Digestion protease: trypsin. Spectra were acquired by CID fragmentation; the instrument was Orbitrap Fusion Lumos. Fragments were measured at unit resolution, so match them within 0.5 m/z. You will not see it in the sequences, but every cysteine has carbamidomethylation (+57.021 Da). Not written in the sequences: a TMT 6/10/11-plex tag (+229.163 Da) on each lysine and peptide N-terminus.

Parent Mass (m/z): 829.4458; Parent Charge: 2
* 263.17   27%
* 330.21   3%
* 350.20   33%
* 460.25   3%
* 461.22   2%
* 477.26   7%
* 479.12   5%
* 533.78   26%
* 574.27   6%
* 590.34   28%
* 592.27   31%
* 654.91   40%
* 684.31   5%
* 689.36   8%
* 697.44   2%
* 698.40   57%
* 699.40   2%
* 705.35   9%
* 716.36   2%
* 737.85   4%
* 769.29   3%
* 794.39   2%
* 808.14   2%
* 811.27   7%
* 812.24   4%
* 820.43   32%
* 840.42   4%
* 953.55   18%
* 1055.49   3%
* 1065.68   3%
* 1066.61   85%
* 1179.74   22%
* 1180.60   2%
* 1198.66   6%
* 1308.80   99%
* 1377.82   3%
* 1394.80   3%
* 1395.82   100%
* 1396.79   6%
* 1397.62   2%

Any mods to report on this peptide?
Negative.

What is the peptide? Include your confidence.
ETPPDALILESPF
Confidence in the match: 0.99
Other contenders: none

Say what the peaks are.
y2 263.17, y3 350.20, y4 479.12, y5 592.27, y6 705.35, y11 1198.66, b2 460.25, b5 769.29, b6 840.42, b7 953.55, b8 1066.61, b9 1179.74, b10 1308.80, b11 1395.82, y5-H2O 574.27, b11-H2O 1377.82, precursor-H2O(2+) 820.43, b11 M+1 1396.79

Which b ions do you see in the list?
b2, b5, b6, b7, b8, b9, b10 and b11.

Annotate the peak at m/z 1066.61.
The peak at m/z 1066.61 comes from b8, that is, the first 8 residues (ETPPDALI), charge 1+.

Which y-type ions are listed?
y2, y3, y4, y5, y6 and y11.